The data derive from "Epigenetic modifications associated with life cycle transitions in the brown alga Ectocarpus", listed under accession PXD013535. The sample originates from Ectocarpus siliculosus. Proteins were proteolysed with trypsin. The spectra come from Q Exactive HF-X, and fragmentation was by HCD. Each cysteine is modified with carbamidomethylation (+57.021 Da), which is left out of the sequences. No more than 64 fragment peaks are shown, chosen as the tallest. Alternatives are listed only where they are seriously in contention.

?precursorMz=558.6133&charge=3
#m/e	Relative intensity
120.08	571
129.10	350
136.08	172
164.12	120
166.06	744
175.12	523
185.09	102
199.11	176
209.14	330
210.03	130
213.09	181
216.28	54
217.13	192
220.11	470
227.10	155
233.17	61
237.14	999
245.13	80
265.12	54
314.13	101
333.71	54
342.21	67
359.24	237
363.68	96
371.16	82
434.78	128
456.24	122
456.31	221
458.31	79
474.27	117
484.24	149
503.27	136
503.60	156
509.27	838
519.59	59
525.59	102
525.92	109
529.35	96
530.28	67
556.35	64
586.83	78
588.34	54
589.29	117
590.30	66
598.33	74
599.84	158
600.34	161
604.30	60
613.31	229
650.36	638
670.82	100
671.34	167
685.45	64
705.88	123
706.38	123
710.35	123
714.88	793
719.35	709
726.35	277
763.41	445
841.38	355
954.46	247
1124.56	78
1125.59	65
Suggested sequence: VHPDTGLIDHDDLAR (almost certain)
Modified residues: none; Precursor mass error: +0.7 ppm; Share of listed intensity explained: 38%; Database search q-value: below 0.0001; Protein: Serine hydroxymethyltransferase (SHMT2, D8LFD6); Location: 170-184; Measured neutral mass: 1672.818 Da; Order not fixed by the main ion series: G6-L7, L13-A14
Peak labels: 175.12 is y1, 209.14 is a2, 237.14 is b2, 314.13 is int PDT, 342.21 is y3-NH3, 359.24 is y3, 363.68 is y6^2, 371.16 is int PDTG, 474.27 is y4, 484.24 is int PDTGL, 525.59 is y14^3, 525.92 is y14^3 iso1, 589.29 is y5, 604.30 is y11-H2O^2, 613.31 is y11^2, 670.82 is y12^2, 710.35 is y13-H2O^2, 719.35 is y13^2, 726.35 is y6, 841.38 is y7, 954.46 is y8, 1124.56 is y10